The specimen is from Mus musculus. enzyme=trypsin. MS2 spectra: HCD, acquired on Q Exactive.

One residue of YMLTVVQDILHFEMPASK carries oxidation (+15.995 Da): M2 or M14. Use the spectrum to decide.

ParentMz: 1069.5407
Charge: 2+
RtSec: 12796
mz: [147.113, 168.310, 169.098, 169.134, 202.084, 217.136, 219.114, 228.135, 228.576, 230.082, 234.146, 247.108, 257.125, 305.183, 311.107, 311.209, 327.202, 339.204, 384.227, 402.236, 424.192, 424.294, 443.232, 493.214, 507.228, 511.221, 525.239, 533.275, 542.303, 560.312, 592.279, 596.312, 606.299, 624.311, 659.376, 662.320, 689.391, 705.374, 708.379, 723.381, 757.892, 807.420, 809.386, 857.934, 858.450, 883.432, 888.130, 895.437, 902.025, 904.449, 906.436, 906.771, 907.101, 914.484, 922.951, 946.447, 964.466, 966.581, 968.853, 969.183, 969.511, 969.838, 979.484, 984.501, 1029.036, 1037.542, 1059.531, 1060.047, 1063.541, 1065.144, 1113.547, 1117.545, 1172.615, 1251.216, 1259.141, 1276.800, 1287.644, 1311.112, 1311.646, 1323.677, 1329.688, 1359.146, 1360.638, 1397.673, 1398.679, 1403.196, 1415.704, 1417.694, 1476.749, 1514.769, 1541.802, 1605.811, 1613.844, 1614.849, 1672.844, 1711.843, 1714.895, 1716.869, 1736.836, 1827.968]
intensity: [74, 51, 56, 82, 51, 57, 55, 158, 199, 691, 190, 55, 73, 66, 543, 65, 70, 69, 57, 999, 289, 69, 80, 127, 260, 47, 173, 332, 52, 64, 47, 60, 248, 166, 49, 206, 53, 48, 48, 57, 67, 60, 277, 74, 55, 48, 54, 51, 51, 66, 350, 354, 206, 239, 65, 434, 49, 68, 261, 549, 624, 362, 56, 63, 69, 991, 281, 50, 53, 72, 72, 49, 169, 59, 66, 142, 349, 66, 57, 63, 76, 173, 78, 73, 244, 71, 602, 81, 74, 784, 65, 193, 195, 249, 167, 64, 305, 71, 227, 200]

The location is M2: YM[Oxidation]LTVVQDILHFEMPASK. What is seen for b2 at 311.107, y12 at 1415.704 and y13 at 1514.769 fits M2 and does not fit M14.

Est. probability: 0.99
Fragment ions: [(147.113, "y1"), (169.098, "int PA"), (228.135, "int VQ"), (234.146, "y2"), (247.108, "b2-CH4SO"), (305.183, "y3"), (311.107, "b2"), (327.202, "int VVQ"), (384.227, "y4-H2O"), (402.236, "y4"), (424.192, "b3"), (507.228, "b4-H2O"), (525.239, "b4"), (533.275, "y5"), (560.312, "b5-CH4SO"), (596.312, "a5"), (606.299, "b5-H2O"), (624.311, "b5"), (659.376, "b6-CH4SO"), (662.320, "y6"), (705.374, "b6-H2O"), (723.381, "b6"), (757.892, "y13²⁺"), (807.420, "y14²⁺"), (809.386, "y7"), (914.484, "y16²⁺"), (946.447, "y8"), (979.484, "y17-NH3²⁺"), (1037.542, "precursor-CH4SO²⁺"), (1059.531, "y9"), (1172.615, "y10"), (1287.644, "y11"), (1329.688, "b11"), (1398.679, "y12-NH3"), (1415.704, "y12"), (1476.749, "b12"), (1514.769, "y13"), (1541.802, "b13-CH4SO"), (1605.811, "b13"), (1613.844, "y14"), (1614.849, "y14 M+1"), (1672.844, "b14-CH4SO"), (1714.895, "y15"), (1736.836, "b14"), (1827.968, "y16")]